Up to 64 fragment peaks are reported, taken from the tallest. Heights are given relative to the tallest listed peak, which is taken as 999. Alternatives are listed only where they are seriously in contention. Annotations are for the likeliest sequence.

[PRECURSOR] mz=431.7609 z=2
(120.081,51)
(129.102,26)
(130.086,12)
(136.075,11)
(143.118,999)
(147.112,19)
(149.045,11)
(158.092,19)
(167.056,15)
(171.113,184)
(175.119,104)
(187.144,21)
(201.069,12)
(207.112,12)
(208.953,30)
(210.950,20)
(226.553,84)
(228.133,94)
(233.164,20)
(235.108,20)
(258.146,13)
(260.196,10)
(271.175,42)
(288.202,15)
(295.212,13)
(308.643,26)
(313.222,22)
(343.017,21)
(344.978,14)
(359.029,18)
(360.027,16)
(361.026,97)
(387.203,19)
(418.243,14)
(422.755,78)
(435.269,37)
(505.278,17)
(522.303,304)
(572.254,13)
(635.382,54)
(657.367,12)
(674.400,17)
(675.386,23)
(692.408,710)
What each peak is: 175.119 (y1), 288.202 (y2), 435.269 (y3), 522.303 (y4), 635.382 (y5), 692.408 (y6), 171.113 (b2), 228.133 (b3), 158.092 (y1-NH3), 271.175 (y2-NH3), 418.243 (y3-NH3), 505.278 (y4-NH3), 674.400 (y6-H2O), 675.386 (y6-NH3), 143.118 (a2), 422.755 (p-H2O(2+)), 207.112 (int. SF-CO), 235.108 (int. SF), 258.146 (int. GIS), 120.081 (immonium F)
Ranked matches:
1. GIGISFLR, 99%
Modified residues: none
Theoretical neutral mass: 861.5072 Da
Mass error: +0.0 ppm
Source protein: O-glycosyl hydrolase (Ferpe_0453, H9UAQ0)
Protein's organism: Fervidobacterium pennivorans
Order not shown by the fragments: G1-I2

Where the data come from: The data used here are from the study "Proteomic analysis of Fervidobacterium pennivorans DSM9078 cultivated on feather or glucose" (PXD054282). In terms of species, the sample is from Fervidobacterium pennivorans DSM 9078. Sample conditions: strain: DSM 9078; genome: CP003260. The peptides come from proteins digested with trypsin. Mass spectrometer used: Orbitrap Exploris 480.